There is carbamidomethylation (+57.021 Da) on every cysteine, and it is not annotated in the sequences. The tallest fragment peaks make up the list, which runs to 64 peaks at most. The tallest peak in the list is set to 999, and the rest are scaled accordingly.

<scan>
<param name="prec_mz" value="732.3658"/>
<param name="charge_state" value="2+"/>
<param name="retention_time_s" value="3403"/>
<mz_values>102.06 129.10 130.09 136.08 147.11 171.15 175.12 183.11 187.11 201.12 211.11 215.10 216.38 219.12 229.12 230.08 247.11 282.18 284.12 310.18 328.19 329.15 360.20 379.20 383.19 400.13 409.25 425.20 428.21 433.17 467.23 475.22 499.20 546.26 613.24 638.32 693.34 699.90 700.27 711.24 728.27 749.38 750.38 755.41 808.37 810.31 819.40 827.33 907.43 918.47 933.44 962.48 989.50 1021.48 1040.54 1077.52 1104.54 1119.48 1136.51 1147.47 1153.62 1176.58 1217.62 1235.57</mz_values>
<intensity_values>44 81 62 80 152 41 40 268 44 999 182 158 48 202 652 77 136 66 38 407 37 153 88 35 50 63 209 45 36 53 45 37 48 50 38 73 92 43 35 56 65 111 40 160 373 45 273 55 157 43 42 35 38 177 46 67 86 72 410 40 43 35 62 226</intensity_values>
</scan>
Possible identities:
#1 M[+15.9949]VIDAVPSVDM[+15.9949]VR (good)
Modified residues: oxidation on M1 and oxidation on M11
Chemical formula: C61H106N16O21S2
Intensity explained: 20%
Cleavages seen: 6 of 12
Protein's organism: Ectocarpus siliculosus
Order not fixed by the main ion series: M1-V2, P7-V12
Peak assignments: 819.40: y7, 183.11: b2-CH4SO, 219.12: a2, 755.41: y7-CH4SO, 247.11: b2, 360.20: b3, 1104.54: y10, 1217.62: y11, 546.26: b5, 1040.54: y10-CH4SO, 918.47: y8, 1153.62: y11-CH4SO, 175.12: y1, 989.50: y9, 475.22: b4

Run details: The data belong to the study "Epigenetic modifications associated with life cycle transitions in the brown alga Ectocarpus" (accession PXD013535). Derived from Ectocarpus siliculosus. The sample: strain: Ec32; material: histones from isolated nuclei; extract: acid-extracted histones, SDS-PAGE gel band, protease digest. Proteolysis was carried out with trypsin. MS instrument: Q Exactive HF-X | fragmentation: HCD.